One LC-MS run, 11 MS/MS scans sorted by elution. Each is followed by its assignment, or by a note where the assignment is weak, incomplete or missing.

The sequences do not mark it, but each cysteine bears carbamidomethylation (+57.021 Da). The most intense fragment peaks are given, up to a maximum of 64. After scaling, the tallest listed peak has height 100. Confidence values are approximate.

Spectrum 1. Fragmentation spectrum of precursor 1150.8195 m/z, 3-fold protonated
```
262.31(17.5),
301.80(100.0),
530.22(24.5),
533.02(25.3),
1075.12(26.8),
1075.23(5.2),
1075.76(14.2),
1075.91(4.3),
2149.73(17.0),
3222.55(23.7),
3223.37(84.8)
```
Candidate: unassigned

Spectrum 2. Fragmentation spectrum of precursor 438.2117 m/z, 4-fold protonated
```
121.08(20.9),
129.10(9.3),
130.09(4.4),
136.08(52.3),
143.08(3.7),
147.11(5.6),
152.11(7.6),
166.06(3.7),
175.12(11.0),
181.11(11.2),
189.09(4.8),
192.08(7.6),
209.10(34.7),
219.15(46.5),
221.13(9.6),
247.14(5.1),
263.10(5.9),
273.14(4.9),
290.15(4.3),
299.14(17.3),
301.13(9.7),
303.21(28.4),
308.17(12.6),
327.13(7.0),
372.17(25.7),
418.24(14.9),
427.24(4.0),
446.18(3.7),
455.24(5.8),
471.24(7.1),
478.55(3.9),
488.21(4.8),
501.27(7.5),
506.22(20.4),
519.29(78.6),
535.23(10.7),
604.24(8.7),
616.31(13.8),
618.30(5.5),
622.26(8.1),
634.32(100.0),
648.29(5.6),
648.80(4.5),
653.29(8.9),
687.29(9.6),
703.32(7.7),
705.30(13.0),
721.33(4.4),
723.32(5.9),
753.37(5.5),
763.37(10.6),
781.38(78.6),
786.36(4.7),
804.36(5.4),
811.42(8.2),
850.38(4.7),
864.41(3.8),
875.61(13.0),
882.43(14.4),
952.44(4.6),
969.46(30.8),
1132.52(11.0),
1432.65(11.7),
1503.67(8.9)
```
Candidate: unknown

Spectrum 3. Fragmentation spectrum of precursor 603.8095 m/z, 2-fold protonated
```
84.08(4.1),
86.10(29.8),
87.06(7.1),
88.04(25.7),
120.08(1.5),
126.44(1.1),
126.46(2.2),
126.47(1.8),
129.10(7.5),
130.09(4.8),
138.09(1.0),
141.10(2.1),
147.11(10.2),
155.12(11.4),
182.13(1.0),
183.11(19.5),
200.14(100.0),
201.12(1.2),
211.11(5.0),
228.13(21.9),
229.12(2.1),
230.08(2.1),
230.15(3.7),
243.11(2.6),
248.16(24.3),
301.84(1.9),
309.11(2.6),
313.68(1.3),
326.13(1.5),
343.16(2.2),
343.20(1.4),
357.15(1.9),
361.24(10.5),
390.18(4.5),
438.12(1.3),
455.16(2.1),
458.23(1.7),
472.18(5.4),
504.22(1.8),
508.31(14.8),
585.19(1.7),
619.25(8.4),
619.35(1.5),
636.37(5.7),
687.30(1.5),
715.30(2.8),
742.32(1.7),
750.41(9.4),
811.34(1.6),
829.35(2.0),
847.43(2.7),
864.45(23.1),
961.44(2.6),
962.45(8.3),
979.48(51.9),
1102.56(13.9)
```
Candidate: no reliable match

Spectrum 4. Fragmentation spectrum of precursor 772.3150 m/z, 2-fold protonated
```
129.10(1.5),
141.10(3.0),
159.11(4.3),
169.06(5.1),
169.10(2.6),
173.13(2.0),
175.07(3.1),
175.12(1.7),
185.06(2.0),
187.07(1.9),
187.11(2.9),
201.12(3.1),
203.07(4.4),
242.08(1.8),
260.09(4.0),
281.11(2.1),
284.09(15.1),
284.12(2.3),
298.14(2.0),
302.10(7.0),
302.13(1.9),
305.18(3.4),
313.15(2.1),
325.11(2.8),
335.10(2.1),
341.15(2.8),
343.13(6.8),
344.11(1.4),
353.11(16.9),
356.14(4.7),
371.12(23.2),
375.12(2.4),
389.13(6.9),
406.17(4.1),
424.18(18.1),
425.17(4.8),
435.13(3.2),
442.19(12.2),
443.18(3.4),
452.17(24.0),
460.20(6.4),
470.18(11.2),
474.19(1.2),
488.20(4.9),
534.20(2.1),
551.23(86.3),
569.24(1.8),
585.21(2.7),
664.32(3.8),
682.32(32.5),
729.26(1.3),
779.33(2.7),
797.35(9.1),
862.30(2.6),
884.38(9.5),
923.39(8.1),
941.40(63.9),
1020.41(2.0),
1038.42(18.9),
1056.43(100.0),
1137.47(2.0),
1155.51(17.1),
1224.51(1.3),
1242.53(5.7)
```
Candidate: none found

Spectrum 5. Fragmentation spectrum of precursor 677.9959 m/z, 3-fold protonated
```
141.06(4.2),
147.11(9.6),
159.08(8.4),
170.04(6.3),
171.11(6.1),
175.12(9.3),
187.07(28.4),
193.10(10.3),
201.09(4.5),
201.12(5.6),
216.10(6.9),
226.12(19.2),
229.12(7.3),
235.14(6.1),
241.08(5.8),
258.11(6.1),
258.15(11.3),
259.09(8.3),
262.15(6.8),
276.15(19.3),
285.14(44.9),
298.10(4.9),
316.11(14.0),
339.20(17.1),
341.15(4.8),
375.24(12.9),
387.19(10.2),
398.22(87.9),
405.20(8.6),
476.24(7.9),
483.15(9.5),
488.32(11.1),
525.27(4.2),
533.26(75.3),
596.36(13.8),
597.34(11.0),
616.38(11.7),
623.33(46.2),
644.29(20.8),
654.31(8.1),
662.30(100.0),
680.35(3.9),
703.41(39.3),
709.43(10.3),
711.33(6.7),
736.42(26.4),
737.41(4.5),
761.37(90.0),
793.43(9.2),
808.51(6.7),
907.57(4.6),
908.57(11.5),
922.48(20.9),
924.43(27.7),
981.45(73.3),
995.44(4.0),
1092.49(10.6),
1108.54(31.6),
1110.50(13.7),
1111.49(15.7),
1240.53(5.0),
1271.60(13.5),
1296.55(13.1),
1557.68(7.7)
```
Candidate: unassigned

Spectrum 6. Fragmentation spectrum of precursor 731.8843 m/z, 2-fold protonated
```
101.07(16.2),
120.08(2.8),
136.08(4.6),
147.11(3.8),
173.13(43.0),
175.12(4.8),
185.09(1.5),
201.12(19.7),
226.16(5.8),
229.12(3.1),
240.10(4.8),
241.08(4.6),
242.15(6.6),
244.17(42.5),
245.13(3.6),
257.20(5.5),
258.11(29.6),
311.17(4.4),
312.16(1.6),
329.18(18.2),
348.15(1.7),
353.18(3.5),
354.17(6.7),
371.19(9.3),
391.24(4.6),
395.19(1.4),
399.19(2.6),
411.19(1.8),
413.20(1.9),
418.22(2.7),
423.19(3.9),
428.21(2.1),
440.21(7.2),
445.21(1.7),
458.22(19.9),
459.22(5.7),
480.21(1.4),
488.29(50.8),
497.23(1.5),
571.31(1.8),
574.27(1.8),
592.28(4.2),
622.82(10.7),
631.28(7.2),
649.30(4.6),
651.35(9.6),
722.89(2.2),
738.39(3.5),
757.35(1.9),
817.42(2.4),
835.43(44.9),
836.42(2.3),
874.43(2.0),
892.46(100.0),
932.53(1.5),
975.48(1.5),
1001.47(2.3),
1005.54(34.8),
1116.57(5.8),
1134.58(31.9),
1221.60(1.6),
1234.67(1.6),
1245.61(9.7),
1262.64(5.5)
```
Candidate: no confident match

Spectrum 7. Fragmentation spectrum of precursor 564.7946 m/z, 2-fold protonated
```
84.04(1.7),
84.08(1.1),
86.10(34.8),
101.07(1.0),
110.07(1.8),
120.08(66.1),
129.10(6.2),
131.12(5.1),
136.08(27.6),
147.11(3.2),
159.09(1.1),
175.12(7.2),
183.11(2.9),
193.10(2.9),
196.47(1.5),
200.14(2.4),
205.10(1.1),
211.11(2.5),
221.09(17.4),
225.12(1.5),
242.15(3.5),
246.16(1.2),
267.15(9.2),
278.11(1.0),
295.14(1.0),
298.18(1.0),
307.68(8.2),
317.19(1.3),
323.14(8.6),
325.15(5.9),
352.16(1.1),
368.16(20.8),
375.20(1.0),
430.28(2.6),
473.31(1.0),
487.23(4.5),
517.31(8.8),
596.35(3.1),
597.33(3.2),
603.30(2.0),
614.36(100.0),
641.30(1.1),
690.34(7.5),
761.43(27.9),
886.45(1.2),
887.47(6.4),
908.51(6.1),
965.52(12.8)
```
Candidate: no peptide assigned

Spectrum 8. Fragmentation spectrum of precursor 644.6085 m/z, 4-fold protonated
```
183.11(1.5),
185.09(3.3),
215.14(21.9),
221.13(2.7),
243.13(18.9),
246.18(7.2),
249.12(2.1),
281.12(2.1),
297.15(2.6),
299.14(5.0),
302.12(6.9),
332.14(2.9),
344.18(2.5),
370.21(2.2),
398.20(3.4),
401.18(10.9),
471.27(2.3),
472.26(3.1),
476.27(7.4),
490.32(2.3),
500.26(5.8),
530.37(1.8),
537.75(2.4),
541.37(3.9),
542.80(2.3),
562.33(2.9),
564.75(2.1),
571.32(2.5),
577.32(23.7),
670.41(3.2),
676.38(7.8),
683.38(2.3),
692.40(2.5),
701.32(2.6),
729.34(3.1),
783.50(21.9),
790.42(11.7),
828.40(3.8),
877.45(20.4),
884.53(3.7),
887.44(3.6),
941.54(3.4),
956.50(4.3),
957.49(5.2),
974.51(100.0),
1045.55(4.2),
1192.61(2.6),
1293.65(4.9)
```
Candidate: unknown

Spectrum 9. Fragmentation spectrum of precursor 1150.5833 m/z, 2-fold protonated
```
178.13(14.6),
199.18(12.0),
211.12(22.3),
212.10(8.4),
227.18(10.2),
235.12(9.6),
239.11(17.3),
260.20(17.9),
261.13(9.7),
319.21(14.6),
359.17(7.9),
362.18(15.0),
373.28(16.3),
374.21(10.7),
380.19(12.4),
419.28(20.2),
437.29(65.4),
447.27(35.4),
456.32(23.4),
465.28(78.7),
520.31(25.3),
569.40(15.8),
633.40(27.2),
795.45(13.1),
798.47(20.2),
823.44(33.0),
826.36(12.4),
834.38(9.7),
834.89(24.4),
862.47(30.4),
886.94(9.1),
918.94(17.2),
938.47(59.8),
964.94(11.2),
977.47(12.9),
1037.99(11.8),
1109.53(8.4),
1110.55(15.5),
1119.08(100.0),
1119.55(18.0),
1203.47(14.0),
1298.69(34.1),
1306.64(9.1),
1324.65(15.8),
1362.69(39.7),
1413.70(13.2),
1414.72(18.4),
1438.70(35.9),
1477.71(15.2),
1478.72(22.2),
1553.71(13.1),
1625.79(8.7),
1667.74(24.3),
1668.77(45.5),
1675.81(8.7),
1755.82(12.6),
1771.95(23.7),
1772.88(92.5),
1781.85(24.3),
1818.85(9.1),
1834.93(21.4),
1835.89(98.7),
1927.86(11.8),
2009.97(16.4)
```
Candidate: unassigned

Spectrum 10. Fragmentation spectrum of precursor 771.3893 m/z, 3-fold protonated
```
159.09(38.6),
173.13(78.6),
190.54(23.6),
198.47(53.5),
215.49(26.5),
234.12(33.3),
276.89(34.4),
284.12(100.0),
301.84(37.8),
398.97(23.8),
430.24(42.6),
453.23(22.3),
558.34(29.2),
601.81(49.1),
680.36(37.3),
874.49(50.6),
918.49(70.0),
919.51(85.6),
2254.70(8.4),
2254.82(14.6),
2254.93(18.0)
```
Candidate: no reliable match

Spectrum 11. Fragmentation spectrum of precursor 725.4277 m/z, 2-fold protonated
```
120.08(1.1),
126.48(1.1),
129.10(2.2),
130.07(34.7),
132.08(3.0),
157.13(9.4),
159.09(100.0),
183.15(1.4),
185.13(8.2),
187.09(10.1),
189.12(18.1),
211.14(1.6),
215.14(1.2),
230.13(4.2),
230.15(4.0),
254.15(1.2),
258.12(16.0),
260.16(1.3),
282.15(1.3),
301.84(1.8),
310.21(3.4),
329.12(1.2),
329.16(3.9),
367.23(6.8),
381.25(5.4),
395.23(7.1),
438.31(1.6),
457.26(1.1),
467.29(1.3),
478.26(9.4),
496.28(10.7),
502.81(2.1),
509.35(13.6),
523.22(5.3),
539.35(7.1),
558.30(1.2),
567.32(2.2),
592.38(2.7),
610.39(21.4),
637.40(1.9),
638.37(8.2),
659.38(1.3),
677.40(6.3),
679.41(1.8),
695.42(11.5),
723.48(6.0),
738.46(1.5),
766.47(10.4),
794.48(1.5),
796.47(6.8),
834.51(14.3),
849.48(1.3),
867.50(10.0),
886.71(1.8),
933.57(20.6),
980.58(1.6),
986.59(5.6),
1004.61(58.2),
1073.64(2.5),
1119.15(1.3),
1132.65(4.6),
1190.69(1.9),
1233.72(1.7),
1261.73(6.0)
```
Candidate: none found

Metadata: This sample is of Sordaria macrospora origin. The sample: strain: R19027 (wild type); genotype: wild type; genome: PRJNA391581; material: mycelium; time: 7 days; medium: BMM liquid medium; method: trypsin digestion, pH 8. The proteins were cleaved with trypsin.